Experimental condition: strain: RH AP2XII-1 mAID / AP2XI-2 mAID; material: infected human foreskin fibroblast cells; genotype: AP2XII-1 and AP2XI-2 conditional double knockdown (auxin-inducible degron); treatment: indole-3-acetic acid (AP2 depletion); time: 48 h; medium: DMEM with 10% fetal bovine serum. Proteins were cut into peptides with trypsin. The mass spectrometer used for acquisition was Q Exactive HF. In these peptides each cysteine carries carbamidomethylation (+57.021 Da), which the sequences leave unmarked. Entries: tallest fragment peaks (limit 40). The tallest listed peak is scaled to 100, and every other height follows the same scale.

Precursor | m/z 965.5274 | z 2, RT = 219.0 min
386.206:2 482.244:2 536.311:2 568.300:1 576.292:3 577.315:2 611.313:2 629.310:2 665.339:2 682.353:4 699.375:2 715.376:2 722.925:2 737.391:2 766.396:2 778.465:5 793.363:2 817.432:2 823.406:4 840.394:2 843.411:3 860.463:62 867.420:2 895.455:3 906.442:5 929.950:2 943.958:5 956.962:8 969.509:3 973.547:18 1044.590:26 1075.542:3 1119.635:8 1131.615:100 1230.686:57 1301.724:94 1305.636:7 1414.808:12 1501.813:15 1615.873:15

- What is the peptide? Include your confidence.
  {"GASVNSLAVSAIPSVFSAPR": 0.99}

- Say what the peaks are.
  386.206 [internal NSLA], 577.315 [y5], 611.313 [b7-H2O], 682.353 [b8-H2O], 860.463 [y8], 973.547 [y9], 1044.590 [y10], 1131.615 [y11], 1230.686 [y12], 1301.724 [y13], 1414.808 [y14], 1615.873 [y16]